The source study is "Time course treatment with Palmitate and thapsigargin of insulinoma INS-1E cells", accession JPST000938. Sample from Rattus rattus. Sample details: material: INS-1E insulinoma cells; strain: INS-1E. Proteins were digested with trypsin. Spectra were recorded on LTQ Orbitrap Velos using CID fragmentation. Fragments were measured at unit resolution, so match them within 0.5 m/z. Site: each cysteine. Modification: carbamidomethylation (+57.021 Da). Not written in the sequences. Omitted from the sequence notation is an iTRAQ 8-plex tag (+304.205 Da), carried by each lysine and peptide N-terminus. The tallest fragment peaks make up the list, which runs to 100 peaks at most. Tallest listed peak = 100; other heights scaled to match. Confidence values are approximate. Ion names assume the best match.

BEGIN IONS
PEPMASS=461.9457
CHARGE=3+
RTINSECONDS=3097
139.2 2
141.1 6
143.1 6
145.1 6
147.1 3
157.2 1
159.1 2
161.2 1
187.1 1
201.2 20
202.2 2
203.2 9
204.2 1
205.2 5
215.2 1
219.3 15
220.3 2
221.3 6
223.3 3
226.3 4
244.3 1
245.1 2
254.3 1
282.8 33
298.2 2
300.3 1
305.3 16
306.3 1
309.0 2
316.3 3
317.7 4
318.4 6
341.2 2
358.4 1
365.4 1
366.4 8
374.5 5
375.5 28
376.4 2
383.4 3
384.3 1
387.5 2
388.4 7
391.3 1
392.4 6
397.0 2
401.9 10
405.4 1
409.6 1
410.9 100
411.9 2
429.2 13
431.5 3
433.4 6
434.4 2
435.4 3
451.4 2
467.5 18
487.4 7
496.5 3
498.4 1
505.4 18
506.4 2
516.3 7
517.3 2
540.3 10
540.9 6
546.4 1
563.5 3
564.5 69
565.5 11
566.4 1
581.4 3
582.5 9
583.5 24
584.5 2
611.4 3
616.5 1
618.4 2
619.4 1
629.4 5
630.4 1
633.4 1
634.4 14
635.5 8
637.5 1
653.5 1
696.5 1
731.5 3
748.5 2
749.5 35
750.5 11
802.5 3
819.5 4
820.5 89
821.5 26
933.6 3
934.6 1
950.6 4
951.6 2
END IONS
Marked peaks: 226.3 y1++ +K | 564.5 y2+ +L | 282.8 y2++ | 392.4 b1+ +S | 505.4 b2+ +L | 634.4 b3+ +E | 749.5 b4+ +D | 375.5 b4++ | 820.5 b5+ +A | 410.9 b5++ | 933.6 b6+ +L | 467.5 b6++ | 433.4 y1-H2O+ | 487.4 b2-H2O+ | 802.5 b5-H2O+ | 401.9 b5-H2O++ | 506.4 b2+ iso1 | 565.5 y2+ iso1 | 821.5 b5+ iso1 | 934.6 b6+ iso1
Matches:
1. SLEDALK (98%)
Molecular formula: C47[13C]14H106N14[15N]2O19 | Calculated mass: 1382.8231 Da | Share of listed intensity explained: 60% | Backbone bonds with an ion: 6 of 6 | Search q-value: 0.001 | Precursor neutral mass: 1382.815 Da | Residues the ladder does not order: none